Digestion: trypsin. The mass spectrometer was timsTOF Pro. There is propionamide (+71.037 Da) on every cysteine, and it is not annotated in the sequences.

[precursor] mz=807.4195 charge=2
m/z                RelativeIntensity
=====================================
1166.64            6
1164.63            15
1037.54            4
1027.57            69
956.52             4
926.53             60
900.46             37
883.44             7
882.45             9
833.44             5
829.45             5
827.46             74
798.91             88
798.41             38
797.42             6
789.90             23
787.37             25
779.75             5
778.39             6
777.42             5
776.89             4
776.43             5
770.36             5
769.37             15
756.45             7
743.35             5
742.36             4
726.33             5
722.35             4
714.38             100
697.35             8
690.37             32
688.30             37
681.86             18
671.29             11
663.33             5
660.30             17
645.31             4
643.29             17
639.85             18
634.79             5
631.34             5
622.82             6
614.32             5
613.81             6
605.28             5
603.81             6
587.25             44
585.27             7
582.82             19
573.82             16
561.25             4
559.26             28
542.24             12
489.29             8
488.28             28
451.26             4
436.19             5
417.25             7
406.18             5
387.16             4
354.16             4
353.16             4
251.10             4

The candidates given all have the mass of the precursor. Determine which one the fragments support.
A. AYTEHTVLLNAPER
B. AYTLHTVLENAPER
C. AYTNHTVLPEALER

Candidate C: AYTNHTVLPEALER. Matched b and y ions stand at 2 for A, 2 for B and 14 for C.

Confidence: confident, 99%
Ions assigned:
353.16 → internal TNH
417.25 → y3
451.26 → internal HTVL
488.28 → y4
559.26 → a5
573.82 → y10-H2O²⁺
582.82 → y10²⁺
587.25 → b5
639.85 → y11²⁺
660.30 → a6
681.86 → y12-NH3²⁺
688.30 → b6
690.37 → y12²⁺
697.35 → y6-NH3
714.38 → y6
787.37 → b7
798.41 → parent-H2O²⁺
798.91 → parent-NH3²⁺
827.46 → y7
882.45 → b8-H2O
883.44 → b8-NH3
900.46 → b8
926.53 → y8
1027.57 → y9
1164.63 → y10